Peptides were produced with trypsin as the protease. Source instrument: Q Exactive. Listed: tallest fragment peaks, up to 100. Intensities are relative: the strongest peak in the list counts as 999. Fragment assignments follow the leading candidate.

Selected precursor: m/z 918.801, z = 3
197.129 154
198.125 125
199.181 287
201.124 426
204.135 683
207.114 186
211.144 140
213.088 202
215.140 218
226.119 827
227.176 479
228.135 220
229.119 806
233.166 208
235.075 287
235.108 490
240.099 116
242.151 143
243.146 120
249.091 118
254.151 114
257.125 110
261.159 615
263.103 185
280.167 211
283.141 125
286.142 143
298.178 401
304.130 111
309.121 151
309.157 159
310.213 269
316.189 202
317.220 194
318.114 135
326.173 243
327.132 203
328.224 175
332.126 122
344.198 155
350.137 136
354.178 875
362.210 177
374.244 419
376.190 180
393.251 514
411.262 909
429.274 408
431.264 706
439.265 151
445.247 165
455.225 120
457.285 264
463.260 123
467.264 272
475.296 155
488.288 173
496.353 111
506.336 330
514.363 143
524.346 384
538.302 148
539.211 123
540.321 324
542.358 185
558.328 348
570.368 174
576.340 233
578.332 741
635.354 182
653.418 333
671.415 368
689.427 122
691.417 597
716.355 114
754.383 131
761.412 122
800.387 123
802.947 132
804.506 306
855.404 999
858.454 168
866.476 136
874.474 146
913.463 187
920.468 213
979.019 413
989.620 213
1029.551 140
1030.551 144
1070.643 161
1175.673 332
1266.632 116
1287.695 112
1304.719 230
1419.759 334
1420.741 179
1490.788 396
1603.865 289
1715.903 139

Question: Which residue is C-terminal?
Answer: Lysine (K).

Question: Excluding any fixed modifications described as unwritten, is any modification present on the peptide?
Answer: Yes (oxidation on M6 and carbamidomethylation on K17).

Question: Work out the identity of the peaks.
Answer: a2 (201.124), y2 (204.135), internal-GGI (228.135), b2 (229.119), y3 (317.220), internal-DFS-H2O (332.126), internal-DFS (350.137), internal-PQQ (354.178), y4 (374.244), b3 (376.190), y5 (431.264), internal-TPQQ (455.225), internal-PQQL (467.264), internal-PQQLA (538.302), y6 (578.332), y7 (691.417), y8 (804.506), y16++ (866.476), y18++ (979.019), y9 (989.620), y19++ (1029.551), y11 (1175.673), y12-NH3 (1287.695), y12 (1304.719), y13 (1419.759), y14 (1490.788), y15 (1603.865)

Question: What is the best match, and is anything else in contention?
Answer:
#1 LDFSSM[Oxidation]TPQQLADEGEK[Carbamidomethyl]IIFGGIGK, 90%

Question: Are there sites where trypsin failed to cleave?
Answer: Zero.

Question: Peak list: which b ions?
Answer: b2 and b3.

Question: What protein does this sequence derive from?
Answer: Putative dihem cytochrome c (NITMOv2_3642, A0A0K2GGR8), residues 130 to 154.

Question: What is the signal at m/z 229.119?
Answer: The ion b2 accounts for m/z 229.119: the first 2 residues (LD), charge 1+.